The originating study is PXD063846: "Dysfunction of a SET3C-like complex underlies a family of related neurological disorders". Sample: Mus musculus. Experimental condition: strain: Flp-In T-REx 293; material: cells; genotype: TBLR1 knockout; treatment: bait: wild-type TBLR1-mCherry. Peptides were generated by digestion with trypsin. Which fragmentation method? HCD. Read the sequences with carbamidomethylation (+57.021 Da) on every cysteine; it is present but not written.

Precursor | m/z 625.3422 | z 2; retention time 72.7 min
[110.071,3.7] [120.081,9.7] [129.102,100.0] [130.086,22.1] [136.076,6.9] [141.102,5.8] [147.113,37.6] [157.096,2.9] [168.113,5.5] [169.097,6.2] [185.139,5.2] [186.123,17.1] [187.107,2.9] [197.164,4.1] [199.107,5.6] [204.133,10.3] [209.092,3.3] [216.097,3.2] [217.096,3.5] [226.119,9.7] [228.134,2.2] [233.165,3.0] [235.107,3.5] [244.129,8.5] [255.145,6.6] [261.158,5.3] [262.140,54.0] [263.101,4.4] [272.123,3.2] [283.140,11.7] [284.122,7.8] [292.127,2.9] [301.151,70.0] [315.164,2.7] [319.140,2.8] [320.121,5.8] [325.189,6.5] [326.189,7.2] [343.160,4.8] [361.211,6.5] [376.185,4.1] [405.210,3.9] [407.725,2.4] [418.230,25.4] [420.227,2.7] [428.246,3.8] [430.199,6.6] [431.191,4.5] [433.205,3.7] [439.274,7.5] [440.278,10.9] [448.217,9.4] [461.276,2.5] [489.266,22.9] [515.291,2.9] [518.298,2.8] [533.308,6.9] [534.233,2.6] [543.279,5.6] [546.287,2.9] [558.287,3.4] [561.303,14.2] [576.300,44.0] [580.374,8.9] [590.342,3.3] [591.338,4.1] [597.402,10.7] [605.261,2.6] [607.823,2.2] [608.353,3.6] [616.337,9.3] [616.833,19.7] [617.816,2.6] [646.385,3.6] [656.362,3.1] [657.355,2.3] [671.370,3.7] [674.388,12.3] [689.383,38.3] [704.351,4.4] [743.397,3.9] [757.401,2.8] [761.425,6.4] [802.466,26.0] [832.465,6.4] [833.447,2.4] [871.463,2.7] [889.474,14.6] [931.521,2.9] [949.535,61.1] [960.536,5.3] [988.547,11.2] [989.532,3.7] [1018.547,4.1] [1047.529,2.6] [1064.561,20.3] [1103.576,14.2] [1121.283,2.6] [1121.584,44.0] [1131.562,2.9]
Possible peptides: {"KGN[Deamidated]FILSAGVDK": "high"}
Error: -1.2 ppm
Cleavages seen: 11 of 11
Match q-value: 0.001
Protein: F-box-like/WD repeat-containing protein TBL1XR1 (Tbl1xr1, Q8BHJ5)
Location: 277-288
Taxon: Mus musculus
Precursor neutral mass: 1248.670 Da
Ions assigned: y1-H2O+ (129.102), b3+ (301.151), y9+ (949.535), y2+ (262.140), y11+ (1121.584), y6+ (576.300), y7+ (689.383), y1+ (147.113), y8+ (802.466), y4+ (418.230), y5+ (489.266), y1-NH3+ (130.086), y10+ (1064.561), precursor-NH3++ (616.833), b2+ (186.123), b9+ (889.474), b5+ (561.303), b11+ (1103.576), b6+ (674.388), b3-H2O+ (283.140), b10+ (988.547), Imm-F (120.081), b4+ (448.217), precursor-H2O++ (616.337), y2-H2O+ (244.129), b3-NH3+ (284.122), a5+ (533.308), y3+ (361.211), b7+ (761.425), b2-NH3+ (169.097), b11-H2O++ (543.279), b2-H2O+ (168.113), int(FI) (261.158), int(AGVD) (343.160), b4-NH3+ (431.191), int(N[Deamidated]F) (263.101), int(N[Deamidated]FI) (376.185), y7-H2O+ (671.370), int(GN[Deamidated]FI) (433.205), int(N[Deamidated]F-CO) (235.107), y6-H2O+ (558.287), int(GVD) (272.123), int(SAG) (216.097), int(FI-CO) (233.165), y9-H2O+ (931.521), int(GV) (157.096), b9-H2O+ (871.463), int(SAGV) (315.164), a4+ (420.227), y10-NH3+ (1047.529), int(FILS) (461.276), b8-H2O++ (407.725), b6-NH3+ (657.355), int(AGV) (228.134)